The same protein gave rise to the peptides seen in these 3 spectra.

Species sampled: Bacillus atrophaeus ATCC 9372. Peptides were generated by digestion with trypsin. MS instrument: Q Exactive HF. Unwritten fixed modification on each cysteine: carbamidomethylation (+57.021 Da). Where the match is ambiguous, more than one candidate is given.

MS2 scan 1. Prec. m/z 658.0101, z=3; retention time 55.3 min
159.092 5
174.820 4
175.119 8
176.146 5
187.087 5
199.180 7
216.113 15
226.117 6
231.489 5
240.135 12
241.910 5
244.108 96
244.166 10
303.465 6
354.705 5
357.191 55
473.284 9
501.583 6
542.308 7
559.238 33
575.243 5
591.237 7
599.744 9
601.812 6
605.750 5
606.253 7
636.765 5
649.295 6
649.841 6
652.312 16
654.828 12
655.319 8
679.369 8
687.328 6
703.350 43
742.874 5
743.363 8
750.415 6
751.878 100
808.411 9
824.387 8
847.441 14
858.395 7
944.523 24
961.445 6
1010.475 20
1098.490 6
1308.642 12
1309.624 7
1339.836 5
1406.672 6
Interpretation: GWLIPPPLHHHKPQEGE
Confidence in the match: 99%
Assigned peaks: 159.092 imm W, 216.113 a(2), 226.117 int PQ, 244.108 b(2), 357.191 b(3), 542.308 int PPPLH, 559.238 y(5), 654.828 y(11)^2, 679.369 int PPPLHH, 687.328 y(6), 703.350 y(12)^2, 742.874 y(13)-H2O^2, 743.363 y(13)-NH3^2, 750.415 int PLHHHK, 751.878 y(13)^2, 808.411 y(14)^2, 824.387 y(7), 961.445 y(8), 1308.642 y(11)

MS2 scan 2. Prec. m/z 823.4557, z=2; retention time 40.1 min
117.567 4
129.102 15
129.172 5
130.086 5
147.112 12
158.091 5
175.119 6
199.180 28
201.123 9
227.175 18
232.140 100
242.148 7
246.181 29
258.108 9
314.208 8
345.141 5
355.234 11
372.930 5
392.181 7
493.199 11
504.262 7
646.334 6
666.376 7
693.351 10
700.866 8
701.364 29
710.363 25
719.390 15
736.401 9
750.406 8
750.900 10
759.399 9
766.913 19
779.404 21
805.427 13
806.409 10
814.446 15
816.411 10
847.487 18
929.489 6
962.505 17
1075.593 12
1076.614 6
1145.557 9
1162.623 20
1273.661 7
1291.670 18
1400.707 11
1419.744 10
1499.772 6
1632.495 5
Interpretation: LLQESIDKSKEEVK
Confidence in the match: 99%
Assigned peaks: 129.102 y(1)-H2O, 130.086 y(1)-NH3, 147.112 y(1), 199.180 a(2), 201.123 int SI, 227.175 b(2), 242.148 int LQ, 246.181 y(2), 258.108 int QE, 345.141 int QES, 355.234 b(3), 504.262 y(4), 646.334 y(11)^2, 666.376 b(6)-H2O, 700.866 b(12)^2, 701.364 y(12)-H2O^2, 710.363 y(12)^2, 719.390 y(6), 750.406 b(13)^2, 766.913 y(13)^2, 814.446 precursor-H2O^2, 847.487 y(7), 962.505 y(8), 1075.593 y(9), 1162.623 y(10), 1273.661 y(11)-H2O, 1291.670 y(11), 1400.707 b(12), 1419.744 y(12), 1499.772 b(13)

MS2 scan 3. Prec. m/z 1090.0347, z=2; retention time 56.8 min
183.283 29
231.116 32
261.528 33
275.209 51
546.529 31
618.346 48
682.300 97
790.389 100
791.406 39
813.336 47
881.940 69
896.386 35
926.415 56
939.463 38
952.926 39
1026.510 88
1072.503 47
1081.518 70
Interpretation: MVADHQMLLNHVGDDDLKK
Confidence in the match: 99%
Assigned peaks: 231.116 b(2), 275.209 y(2), 618.346 y(5), 682.300 b(6), 790.389 y(7), 813.336 b(7), 881.940 y(15)^2, 896.386 b(16)^2, 926.415 b(8), 939.463 y(16)^2, 952.926 b(17)^2, 1026.510 y(9), 1081.518 precursor-NH3^2

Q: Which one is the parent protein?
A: DUF3231 family protein (BATR1942_00400, A0ABN3Z5Q1).

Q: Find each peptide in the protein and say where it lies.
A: MVADHQMLLNHVGDDDLKK (31-49), LLQESIDKSKEEVK (50-63), GWLIPPPLHHHKPQEGE (155-171).

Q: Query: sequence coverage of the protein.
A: Coverage: 50 of 171 residues, 29%.